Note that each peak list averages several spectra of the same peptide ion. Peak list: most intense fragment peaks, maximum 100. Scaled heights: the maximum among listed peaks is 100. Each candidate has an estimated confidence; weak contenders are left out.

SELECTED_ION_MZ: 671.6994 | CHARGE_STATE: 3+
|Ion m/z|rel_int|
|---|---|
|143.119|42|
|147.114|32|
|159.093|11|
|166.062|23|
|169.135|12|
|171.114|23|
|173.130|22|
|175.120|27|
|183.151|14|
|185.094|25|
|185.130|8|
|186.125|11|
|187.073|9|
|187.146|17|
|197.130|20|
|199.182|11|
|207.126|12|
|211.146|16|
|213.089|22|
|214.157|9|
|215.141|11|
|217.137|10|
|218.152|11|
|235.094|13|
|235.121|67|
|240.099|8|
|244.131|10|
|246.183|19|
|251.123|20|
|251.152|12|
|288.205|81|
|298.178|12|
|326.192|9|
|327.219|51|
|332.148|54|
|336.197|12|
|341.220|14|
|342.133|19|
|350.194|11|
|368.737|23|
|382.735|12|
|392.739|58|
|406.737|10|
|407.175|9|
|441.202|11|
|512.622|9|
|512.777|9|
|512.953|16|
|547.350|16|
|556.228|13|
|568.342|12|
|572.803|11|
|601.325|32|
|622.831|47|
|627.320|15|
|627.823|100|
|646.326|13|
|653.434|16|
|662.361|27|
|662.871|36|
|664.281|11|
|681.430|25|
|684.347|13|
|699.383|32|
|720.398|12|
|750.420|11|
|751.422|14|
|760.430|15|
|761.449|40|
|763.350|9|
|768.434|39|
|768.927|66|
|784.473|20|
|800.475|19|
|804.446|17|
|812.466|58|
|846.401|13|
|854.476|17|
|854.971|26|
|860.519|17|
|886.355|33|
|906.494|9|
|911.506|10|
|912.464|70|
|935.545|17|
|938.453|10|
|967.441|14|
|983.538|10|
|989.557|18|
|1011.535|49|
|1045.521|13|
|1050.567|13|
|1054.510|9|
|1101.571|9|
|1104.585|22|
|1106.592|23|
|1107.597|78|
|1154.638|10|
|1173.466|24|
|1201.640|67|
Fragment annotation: 147.114 (y1 +K) | 246.183 (y2 +V) | 173.130 (y3^2 +V) | 547.350 (y5 +TT) | 761.449 (y7 +DV) | 860.519 (y8 +V) | 989.557 (y9 +E) | 1104.585 (y10 +D) | 1201.640 (y11 +P) | 601.325 (y11^2) | 568.342 (b4) | 681.430 (b5 +I) | 341.220 (b5^2) | 812.466 (b6 +M) | 406.737 (b6^2) | 512.777 (b8^2 +PD) | 684.347 (b11^2 +EVD) | 215.141 (y4-NH3^2) | 653.434 (a5) | 784.473 (a6) | 159.093 (imm(W))
Ranked matches:
- RKPWIMPDEVDVTTVVK (prob. 99%)
Modified residues: none; Formula: C91H149N23O26S; Calculated mass: 2012.0765 Da

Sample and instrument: Species of origin: Escherichia coli. These are HCD spectra.